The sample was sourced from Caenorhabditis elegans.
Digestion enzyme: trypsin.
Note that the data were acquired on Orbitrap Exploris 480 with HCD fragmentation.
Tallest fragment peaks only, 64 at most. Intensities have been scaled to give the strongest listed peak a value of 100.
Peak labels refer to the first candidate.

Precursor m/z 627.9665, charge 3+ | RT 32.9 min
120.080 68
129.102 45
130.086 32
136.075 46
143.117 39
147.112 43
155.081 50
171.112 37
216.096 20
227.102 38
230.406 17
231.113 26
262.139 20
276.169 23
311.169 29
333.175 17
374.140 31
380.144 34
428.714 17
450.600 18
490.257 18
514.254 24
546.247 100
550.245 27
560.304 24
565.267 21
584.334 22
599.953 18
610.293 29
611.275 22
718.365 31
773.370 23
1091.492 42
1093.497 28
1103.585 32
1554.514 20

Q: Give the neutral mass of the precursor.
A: A neutral mass of 1880.878 Da follows from (m/z − 1.00728) × 3.

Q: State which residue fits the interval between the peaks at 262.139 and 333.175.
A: The residue matching the gap of 71.036 is alanine (A), residue mass 71.037.

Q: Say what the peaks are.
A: y1 +K (147.112); y2 +D (262.139); y3 +A (333.175); y6 +AGV (560.304); y8 +SA (718.365); y11 +PEM(ox) (1091.492); y11^2 (546.247); y12^2 +Q (610.293); b2 +VA (171.112); b5 +TYD (550.245); y1-H2O (129.102); y1-NH3 (130.086); y11-CH4SO^2 (514.254); b7-H2O (773.370); a2 (143.117); internal-PE (227.102); internal-TYD (380.144); imm Y (136.075)

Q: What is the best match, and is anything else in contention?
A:
* VATYDLQPEM(ox)SAAGVADK - secure, 99%

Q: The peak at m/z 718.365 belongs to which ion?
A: Ion: y8. m/z: 718.365. Corresponds to the last 8 residues (SAAGVADK), charge 1+.

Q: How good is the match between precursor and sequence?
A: The m/z calculates to 627.9681, so the error is -2.6 ppm.

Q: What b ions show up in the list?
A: b2 and b5.

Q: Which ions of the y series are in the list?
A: y1, y2, y3, y6, y8, y11 and y12.